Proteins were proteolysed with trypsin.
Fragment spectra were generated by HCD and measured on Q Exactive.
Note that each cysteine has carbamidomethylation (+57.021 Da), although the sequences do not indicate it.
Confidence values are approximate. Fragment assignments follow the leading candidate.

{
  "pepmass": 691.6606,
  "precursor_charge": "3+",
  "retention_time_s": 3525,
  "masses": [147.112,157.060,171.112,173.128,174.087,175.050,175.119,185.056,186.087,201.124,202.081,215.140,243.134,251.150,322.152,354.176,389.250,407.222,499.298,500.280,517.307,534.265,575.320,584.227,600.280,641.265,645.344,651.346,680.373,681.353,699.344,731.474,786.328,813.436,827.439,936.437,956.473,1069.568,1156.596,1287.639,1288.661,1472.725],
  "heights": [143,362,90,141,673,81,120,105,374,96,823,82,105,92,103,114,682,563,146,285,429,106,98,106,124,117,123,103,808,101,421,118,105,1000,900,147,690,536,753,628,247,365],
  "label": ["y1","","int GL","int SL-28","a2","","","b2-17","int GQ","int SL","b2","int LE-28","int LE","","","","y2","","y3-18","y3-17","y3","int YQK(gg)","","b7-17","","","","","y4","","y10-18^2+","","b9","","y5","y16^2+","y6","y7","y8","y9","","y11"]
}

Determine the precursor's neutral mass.
Multiplying (m/z − 1.00728) by 3 gives a neutral mass of 2071.960 Da.

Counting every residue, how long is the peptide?
Length: 18 residues.

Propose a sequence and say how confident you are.
  NSGGDGLGQMSLEFYQK(gg)K (confident, 99%)

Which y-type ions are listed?
y1, y2, y3, y4, y5, y6, y7, y8, y9, y11 and y16.

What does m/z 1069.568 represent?
m/z 1069.568: y7, the last 7 residues (LEFYQKK), charge 1+.